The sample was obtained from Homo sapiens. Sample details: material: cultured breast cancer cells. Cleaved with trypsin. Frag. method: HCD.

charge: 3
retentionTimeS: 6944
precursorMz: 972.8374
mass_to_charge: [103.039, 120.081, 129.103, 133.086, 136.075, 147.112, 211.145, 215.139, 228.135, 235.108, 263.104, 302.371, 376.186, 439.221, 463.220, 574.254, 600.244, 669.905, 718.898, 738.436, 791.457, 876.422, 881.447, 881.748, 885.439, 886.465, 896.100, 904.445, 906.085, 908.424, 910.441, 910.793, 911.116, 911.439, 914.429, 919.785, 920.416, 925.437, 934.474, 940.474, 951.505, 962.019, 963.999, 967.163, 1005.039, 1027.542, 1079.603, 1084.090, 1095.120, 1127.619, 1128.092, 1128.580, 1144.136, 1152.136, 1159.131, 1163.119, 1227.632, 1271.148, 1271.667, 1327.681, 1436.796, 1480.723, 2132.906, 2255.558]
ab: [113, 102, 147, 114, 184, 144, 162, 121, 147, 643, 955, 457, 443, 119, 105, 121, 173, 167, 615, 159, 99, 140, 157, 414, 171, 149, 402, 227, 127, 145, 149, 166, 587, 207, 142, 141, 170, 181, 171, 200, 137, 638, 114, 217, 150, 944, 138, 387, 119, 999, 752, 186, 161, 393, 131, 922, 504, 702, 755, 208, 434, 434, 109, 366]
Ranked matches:
1. DFLSEASIMGQFDHPNIIRLEGVVTK (90%)
PTMs: none
Theoretical neutral mass: 2915.4851 Da
Mass error: +1.8 ppm
Intensity explained: 46%
Precursor neutral mass: 2915.490 Da
Order not shown by the fragments: D1-F2, G10-D13, P15-T25
Marked peaks: [(120.081, "Imm-F"), (129.103, "y1-H2O"), (147.112, "y1"), (215.139, "y4-NH3++"), (228.135, "int(NI)"), (235.108, "a2"), (263.104, "b2"), (376.186, "b3"), (463.220, "b4"), (574.254, "b5-H2O"), (669.905, "y12++"), (738.436, "y13++"), (962.019, "y17++"), (967.163, "precursor-NH3+++"), (1027.542, "y18++"), (1084.090, "y19++"), (1127.619, "y20++"), (1163.119, "y21++"), (1227.632, "y22++"), (1271.148, "y23++"), (1327.681, "y24++")]